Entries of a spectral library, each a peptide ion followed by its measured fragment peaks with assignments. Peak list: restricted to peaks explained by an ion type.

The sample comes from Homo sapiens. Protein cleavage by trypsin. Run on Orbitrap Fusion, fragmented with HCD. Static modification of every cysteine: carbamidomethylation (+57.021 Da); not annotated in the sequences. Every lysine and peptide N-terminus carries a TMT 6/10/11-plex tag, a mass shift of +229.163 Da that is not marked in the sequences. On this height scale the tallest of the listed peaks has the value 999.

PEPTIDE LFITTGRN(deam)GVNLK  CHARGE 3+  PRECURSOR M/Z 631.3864
120.081	83	F immonium
230.170	437	tag ion
315.259	69	a1+
343.254	155	b1+
376.276	299	y1+
489.360	85	y2+
490.323	106	b2+
509.815	120	b7++
544.320	68	y8++
567.330	999	b8++
586.376	42	y3-NH3+
603.405	199	b3+
625.380	45	parent-H2O+++
625.715	86	parent-H2O+++ 13C
645.375	66	b10++
701.915	56	y11++
704.458	57	b4+
759.493	962	y5+
766.447	43	y12-H2O++
775.451	157	y12++
775.952	181	y12++ 13C
874.521	108	y6+
How sure: almost certain

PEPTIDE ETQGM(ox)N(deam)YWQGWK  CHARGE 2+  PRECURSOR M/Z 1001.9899
159.091	25	W immonium
230.170	241	tag ion
331.217	47	a1+
359.212	93	b1+
376.275	147	y1+
432.265	22	a2+
460.260	67	b2+
560.326	29	a3+
562.356	61	y2+
588.320	74	b3+
619.377	177	y3+
645.340	66	b4+
728.378	62	b5-CH4SO+
730.411	22	y4-NH3+
747.437	72	y4+
792.376	28	b5+
843.405	312	b6-CH4SO+
907.403	113	b6+
933.515	94	y5+
969.991	999	parent-CH4SO++
992.986	28	parent-H2O++
1006.469	57	b7-CH4SO+
1070.470	29	b7+
1096.578	364	y6+
1211.603	94	y7+
1294.647	20	y8-CH4SO+
1320.601	52	b9-CH4SO+
1351.655	55	y9-CH4SO+
1377.628	21	b10-CH4SO+
1384.602	21	b9+
1580.767	39	y11-CH4SO+
How sure: almost certain